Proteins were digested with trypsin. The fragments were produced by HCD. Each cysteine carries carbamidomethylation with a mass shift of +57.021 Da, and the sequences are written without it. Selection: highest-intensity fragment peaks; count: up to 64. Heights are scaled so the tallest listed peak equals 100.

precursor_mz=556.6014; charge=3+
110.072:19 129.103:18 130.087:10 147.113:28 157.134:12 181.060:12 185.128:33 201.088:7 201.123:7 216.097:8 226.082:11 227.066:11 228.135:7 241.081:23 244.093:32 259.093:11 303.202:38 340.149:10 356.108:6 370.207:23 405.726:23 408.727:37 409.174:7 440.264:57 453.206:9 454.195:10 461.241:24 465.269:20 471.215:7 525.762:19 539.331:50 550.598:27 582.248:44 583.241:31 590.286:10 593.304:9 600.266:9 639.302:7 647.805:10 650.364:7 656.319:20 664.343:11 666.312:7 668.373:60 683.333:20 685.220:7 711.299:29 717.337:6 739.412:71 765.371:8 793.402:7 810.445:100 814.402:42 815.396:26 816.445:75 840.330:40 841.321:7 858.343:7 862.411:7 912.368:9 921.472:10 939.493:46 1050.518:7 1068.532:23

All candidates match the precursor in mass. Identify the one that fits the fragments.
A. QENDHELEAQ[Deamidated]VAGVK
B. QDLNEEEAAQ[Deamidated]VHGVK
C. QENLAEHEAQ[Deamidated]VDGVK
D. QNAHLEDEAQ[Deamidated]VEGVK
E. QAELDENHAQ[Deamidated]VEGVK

Best fit: B

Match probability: 99%
Peak labels:
147.11  y1 +K
303.20  y3 +GV
440.26  y4 +H
539.33  y5 +V
668.37  y6 +Q[Deamidated]
739.41  y7 +A
370.21  y7++
810.45  y8 +A
405.73  y8++
939.49  y9 +E
1068.53  y10 +E
656.32  y12++ +NE
244.09  b2 +QD
471.22  b4 +LN
600.27  b5 +E
858.34  b7 +EE
129.10  y1-H2O
130.09  y1-NH3
921.47  y9-H2O
461.24  y9-H2O++
1050.52  y10-H2O
525.76  y10-H2O++
590.29  y11-H2O++
647.81  y12-NH3++
226.08  b2-H2O
227.07  b2-NH3
340.15  b3-NH3
453.21  b4-H2O
454.20  b4-NH3
582.25  b5-H2O
583.24  b5-NH3
711.30  b6-H2O
840.33  b7-H2O
841.32  b7-NH3
912.37  b8-NH3
216.10  a2
550.60  precursor-H2O+++
201.09  int. EA
228.14  int. LN
241.08  int. EE-H2O
259.09  int. EE
110.07  imm. H